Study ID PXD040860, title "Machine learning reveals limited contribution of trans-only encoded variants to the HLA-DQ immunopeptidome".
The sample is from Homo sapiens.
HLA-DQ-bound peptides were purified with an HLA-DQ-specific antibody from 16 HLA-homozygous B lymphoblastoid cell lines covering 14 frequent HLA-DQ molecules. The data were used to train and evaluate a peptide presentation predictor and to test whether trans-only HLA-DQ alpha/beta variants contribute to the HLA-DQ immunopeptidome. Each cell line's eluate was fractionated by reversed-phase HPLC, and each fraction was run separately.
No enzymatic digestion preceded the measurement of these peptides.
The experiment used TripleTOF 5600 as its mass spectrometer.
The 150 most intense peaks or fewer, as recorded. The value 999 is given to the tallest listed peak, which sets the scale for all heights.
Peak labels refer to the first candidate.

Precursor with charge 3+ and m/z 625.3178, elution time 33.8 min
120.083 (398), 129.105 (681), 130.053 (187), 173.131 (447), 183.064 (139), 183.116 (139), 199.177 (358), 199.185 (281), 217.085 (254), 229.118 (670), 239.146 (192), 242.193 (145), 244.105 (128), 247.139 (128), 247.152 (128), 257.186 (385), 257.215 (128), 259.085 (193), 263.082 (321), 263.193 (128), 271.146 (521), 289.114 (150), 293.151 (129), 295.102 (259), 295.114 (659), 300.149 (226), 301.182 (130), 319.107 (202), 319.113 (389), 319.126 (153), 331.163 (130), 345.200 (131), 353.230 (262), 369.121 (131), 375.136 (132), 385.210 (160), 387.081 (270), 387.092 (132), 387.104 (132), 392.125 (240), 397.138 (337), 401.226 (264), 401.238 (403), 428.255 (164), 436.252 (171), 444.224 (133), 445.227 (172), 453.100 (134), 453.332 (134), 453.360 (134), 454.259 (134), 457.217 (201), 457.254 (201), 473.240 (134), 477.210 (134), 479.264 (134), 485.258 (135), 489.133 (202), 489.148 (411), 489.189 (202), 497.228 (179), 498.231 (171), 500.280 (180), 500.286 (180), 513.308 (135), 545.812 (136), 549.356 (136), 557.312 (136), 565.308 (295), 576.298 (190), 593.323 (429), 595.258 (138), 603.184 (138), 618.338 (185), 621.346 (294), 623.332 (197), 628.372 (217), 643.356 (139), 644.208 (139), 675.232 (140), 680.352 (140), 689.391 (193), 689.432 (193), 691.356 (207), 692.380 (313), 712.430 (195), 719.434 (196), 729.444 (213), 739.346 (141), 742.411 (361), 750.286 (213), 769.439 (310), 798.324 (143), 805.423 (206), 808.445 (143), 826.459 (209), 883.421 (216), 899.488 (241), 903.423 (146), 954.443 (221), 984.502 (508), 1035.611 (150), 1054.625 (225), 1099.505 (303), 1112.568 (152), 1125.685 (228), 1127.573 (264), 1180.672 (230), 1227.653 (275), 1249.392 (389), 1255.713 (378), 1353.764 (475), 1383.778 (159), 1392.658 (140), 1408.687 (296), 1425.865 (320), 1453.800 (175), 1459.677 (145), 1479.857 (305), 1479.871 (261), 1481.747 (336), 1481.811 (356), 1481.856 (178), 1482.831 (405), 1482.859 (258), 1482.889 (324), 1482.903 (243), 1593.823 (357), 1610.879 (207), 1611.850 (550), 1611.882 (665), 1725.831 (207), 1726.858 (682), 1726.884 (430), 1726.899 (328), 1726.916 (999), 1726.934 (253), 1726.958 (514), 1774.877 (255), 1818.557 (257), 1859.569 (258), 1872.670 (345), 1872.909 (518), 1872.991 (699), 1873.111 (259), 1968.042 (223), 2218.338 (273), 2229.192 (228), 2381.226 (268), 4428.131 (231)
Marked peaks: 263.08: y2 +DE, 392.13: y3 +E, 1774.88: y15, 229.12: b2 +VE, 300.15: b3 +A, 500.28: b5 +SL, 628.37: b6 +K, 1127.57: b10, 1353.76: b12 +LL, 1482.83: b13 +E, 1611.85: b14 +E, 1726.88: b15 +D, 130.05: y1-H2O, 1593.82: b14-H2O
Best candidate: VEASLKDIRDLLEEDE
Match confidence: 0.99
Mods: none
Molecular formula: C79H132N20O32
Calculated mass: 1872.9317 Da
Precursor error: -0.0 ppm
Explained intensity: 12%
Bond coverage: 10 of 15
From protein: Tyrosine-protein phosphatase non-receptor type 23 (PTPN23, Q9H3S7)
Protein positions: 452-467
Protein's organism: Homo sapiens
Measured neutral mass: 1872.932 Da
Order not shown by the fragments: S4-L5, D7-D10